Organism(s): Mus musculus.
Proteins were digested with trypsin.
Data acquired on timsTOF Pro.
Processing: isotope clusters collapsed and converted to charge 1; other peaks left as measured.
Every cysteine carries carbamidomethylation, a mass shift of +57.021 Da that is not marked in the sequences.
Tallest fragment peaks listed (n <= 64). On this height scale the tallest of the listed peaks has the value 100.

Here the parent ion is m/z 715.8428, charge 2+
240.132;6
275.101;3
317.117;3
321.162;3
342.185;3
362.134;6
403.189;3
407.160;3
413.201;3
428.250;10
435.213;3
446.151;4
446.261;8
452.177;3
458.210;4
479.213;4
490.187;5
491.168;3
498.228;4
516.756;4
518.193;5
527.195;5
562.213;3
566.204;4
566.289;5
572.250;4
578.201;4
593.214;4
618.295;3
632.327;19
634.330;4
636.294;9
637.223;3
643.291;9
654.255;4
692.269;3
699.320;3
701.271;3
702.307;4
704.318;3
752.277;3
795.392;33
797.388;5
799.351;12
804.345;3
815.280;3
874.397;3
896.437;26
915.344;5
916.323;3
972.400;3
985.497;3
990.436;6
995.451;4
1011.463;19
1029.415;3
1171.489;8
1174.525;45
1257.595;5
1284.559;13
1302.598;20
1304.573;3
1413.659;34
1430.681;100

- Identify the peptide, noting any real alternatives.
  KQYDTYGEEGLK (0.99)

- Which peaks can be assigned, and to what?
  b(2)-NH3+ 240.13
y(4)-H2O+ 428.25
y(4)+ 446.26
b(5)-H2O+ 618.30
y(6)+ 632.33
b(5)+ 636.29
y(11)-NH3++ 643.29
y(7)+ 795.39
b(6)+ 799.35
y(8)+ 896.44
y(9)+ 1011.46
b(10)+ 1171.49
y(10)+ 1174.53
b(11)+ 1284.56
y(11)+ 1302.60
parent+ 1430.68

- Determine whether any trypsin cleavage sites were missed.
  1, namely after K1.